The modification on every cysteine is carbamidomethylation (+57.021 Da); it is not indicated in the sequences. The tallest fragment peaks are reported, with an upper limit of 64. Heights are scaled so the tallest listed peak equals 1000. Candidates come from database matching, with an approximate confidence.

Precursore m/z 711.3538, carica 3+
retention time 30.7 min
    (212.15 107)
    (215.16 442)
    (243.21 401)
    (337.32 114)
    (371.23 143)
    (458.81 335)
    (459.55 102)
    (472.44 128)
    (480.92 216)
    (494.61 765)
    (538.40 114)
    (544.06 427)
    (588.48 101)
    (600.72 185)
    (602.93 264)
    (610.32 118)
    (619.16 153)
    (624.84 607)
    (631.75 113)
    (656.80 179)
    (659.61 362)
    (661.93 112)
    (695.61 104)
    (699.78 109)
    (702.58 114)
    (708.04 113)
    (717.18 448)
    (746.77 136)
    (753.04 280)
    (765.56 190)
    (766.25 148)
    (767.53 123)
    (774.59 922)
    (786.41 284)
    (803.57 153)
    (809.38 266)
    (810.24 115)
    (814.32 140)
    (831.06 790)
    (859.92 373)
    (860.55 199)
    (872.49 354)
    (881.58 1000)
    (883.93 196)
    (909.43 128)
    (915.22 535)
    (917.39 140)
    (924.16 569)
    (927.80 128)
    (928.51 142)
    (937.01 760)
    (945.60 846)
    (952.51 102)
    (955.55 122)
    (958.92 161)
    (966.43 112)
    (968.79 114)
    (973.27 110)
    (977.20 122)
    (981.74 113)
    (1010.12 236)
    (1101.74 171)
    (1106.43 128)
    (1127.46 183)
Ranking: no reliable match
Neutral mass: 2131.040 Da

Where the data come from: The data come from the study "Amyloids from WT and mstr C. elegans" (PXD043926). The sample analysed here came from Caenorhabditis elegans. Sample conditions: strain: N2; genotype: wild type; material: whole worms; time: young adult; extract: amyloid enrichment (water-recovered, NaCl-precipitated insoluble fraction). The digest was prepared with trypsin. Data were collected with HCD fragmentation on Orbitrap Fusion Lumos. Expect fragment mass errors of up to 0.5 m/z.